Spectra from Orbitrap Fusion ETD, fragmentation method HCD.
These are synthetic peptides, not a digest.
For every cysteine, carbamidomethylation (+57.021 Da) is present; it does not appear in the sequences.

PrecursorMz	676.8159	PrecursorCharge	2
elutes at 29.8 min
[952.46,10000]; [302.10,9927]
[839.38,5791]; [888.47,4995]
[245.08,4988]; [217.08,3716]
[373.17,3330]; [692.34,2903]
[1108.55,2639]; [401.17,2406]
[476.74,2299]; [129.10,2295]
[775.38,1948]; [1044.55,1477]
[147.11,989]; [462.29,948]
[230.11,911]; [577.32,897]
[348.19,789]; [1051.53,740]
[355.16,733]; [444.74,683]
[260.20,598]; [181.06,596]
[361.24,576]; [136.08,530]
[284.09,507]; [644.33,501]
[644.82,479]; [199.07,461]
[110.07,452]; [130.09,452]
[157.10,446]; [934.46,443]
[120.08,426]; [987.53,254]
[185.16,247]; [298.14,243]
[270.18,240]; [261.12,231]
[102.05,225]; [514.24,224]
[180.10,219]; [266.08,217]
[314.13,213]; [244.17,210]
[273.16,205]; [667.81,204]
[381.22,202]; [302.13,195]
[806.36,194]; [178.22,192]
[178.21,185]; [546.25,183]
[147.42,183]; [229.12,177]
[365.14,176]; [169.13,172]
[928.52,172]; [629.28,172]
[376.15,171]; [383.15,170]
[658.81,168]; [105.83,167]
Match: DEGVLM[+15.9949]DDTTLK (confidence 99%)
Mods: oxidation on M6; Theoretical neutral mass: 1351.6177 Da; Precursor error: -0.3 ppm; Explained intensity: 88%; Cleavages seen: 10 of 11; Termini: one end was not made by the enzyme; Order not fixed by the main ion series: D1-E2
Ion assignments: {"y1": 147.11, "y2": 260.20, "y3": 361.24, "y4": 462.29, "y5": 577.32, "y6": 692.34, "y7": 839.38, "y8": 952.46, "y8²⁺": 476.74, "y9": 1051.53, "y10": 1108.55, "b2": 245.08, "b3": 302.10, "b4": 401.17, "b5": 514.24, "y1-H2O": 129.10, "y1-NH3": 130.09, "y7-CH4SO": 775.38, "y8-CH4SO": 888.47, "y8-H2O": 934.46, "y8-CH4SO²⁺": 444.74, "y9-CH4SO": 987.53, "y10-CH4SO": 1044.55, "b3-H2O": 284.09, "b4-H2O": 383.15, "a2": 217.08, "a4": 373.17, "p-CH4SO²⁺": 644.82, "p-H2O²⁺": 667.81, "int. GV": 157.10, "int. LM[+15.9949]": 261.12, "int. GVL": 270.18, "int. LM[+15.9949]D": 376.15, "immonium E": 102.05}